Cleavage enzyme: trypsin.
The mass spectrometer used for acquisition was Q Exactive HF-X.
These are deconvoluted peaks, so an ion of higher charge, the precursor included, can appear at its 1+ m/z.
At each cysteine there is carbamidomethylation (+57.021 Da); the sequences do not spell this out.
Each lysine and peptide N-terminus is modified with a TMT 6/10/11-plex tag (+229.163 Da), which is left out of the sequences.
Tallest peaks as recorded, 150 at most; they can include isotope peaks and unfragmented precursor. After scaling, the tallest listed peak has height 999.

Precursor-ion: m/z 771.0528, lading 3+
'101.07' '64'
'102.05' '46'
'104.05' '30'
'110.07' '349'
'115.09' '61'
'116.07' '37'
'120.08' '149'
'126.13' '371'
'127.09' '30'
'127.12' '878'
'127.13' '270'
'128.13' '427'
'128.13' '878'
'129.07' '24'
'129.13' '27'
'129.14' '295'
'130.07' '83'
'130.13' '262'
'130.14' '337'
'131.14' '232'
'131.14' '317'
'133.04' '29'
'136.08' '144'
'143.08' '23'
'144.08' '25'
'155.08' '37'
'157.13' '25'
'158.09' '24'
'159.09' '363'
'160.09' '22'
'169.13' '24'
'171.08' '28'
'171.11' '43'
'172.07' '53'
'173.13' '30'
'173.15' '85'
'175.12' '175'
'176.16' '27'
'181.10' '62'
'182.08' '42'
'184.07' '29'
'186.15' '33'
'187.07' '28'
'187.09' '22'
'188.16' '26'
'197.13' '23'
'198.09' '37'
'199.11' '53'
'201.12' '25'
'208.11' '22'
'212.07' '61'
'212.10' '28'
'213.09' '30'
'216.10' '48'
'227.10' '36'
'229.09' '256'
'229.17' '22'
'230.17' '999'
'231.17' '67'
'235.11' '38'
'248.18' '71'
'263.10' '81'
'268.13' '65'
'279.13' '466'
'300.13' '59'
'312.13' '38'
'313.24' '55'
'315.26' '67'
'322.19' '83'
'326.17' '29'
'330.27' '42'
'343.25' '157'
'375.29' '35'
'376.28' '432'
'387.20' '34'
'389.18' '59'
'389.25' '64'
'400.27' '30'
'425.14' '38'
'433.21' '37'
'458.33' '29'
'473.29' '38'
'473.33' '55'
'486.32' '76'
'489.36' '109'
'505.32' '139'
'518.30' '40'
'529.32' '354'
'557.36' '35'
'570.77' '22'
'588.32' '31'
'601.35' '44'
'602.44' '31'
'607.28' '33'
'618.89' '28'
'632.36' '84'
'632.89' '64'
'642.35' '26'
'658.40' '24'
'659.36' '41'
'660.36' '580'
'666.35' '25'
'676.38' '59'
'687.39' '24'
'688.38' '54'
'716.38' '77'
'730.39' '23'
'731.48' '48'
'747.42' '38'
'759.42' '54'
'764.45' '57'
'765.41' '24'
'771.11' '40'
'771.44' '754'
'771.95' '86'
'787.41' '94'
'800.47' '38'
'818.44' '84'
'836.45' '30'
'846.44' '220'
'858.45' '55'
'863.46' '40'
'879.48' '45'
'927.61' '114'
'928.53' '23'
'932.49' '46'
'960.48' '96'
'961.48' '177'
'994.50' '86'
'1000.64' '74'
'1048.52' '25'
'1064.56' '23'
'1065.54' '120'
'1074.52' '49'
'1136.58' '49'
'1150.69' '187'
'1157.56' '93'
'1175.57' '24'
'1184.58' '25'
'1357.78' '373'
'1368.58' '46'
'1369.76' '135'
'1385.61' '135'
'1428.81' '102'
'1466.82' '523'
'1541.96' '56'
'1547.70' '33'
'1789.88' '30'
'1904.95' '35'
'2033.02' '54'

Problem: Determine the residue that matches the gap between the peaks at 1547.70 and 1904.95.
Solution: Measured gap 357.25 versus residue mass 357.26: a match to lysine (K) with a TMT 6/10/11-plex tag.

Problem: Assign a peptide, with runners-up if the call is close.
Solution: LGEMWNNTAADDKQPY, 0.99

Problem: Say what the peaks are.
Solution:
101.07  imm Q
102.05  imm E
104.05  imm M
126.13  reporter
127.12  reporter
127.13  reporter
128.13  reporter
128.13  reporter
129.13  reporter
129.14  reporter
130.13  reporter
130.14  reporter
131.14  reporter
131.14  reporter
136.08  imm Y
159.09  imm W
160.09  imm W+i
182.08  y1
230.17  intact tag
231.17  intact tag+i
279.13  y2
315.26  a1
343.25  b1
389.18  y3-H2O
400.27  b2
529.32  b3
588.32  int. DDK
601.35  int. DKQ
632.36  a4
642.35  b4-H2O
659.36  int. ADDK
660.36  b4
716.38  int. DDKQ
747.42  y4-NH3
764.45  y4
818.44  a5
846.44  b5
879.48  y5
932.49  a6
960.48  b6
994.50  y6
1048.52  y7-NH3
1065.54  y7
1074.52  b7
1136.58  y8
1157.56  b8-H2O
1175.57  b8
1547.70  b12
1904.95  b13
2033.02  b14

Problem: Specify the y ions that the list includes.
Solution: y1, y2, y4, y5, y6, y7 and y8.

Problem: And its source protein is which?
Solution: High mobility group protein B1 (HMGB1, P09429), residues 129 to 144.